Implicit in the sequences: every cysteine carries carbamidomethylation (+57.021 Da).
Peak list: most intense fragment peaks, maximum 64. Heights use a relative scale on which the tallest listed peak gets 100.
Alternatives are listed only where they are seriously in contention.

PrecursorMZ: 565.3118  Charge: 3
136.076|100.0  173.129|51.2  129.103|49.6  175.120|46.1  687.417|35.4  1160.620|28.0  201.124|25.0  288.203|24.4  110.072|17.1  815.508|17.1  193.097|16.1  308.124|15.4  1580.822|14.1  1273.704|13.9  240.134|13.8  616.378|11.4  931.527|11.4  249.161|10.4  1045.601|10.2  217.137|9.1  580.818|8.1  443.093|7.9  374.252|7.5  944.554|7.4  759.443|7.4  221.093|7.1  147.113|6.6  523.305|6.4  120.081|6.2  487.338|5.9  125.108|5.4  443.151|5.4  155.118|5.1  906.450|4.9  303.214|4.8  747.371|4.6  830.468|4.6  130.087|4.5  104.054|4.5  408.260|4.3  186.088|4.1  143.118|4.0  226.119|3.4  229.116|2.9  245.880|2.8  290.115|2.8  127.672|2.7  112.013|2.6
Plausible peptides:
- LSGYIDTEKAEIAKR - 99%
Elemental formula: C74H124N20O25
Error: +5.3 ppm
Share of listed intensity explained: 69%
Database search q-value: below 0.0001
Neutral mass: 1692.914 Da
Order not fixed by the main ion series: G3-Y4
Marked peaks: 136.076 (imm(Y)), 173.129 (a2), 175.120 (y1), 193.097 (internal GY-CO), 201.124 (b2), 221.093 (internal GY), 229.116 (internal ID), 240.134 (b3-H2O), 290.115 (internal SGY-H2O), 303.214 (y2), 308.124 (internal SGY), 374.252 (y3), 408.260 (y7++), 487.338 (y4), 523.305 (y9++), 580.818 (y10++), 616.378 (y5), 687.417 (y6), 815.508 (y7), 944.554 (y8), 1045.601 (y9), 1160.620 (y10), 1273.704 (y11), 1580.822 (y14)

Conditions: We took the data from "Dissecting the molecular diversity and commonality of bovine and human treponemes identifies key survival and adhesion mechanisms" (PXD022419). Recorded for this sample: material: cell pellet. Proteins were digested with trypsin. For these measurements the instrument was Q Exactive.